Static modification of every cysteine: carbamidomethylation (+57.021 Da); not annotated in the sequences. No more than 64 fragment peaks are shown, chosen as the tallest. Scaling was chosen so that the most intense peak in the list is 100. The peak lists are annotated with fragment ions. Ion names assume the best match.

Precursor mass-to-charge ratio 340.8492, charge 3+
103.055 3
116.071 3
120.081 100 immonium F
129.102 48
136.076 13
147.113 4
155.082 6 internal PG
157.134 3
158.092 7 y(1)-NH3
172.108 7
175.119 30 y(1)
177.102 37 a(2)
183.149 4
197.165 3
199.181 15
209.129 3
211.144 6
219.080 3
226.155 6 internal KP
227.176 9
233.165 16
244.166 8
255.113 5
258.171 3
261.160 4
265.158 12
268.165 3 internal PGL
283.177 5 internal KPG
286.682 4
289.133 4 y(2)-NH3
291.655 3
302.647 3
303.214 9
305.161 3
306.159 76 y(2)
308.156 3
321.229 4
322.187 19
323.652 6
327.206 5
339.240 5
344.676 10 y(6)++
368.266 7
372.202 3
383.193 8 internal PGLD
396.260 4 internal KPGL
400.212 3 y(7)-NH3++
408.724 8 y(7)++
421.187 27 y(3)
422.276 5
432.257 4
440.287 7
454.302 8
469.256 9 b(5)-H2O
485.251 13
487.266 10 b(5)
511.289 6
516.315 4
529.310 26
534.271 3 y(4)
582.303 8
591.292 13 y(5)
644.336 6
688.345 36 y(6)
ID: GFKPGLDMR
Conf.: 0.99
Other possibilities: none close
Chemical formula: C45H73N13O12S; Theoretical neutral mass: 1019.5222 Da; Precursor error: +3.5 ppm; Cleavages seen: 7 of 8; Source protein: Liprin-beta-1 (PPFIBP1, Q86W92); Protein positions: 941-949; Taxon: Homo sapiens; Order not fixed by the main ion series: G1-F2

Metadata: Taxonomy: Homo sapiens. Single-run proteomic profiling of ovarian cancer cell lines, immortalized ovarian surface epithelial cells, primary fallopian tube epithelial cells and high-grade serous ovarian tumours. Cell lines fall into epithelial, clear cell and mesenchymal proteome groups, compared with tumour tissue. Conditions of this sample: material: cell line; strain: KURAMOCHI. Proteolytic enzyme: trypsin. Note that fragmentation was by HCD.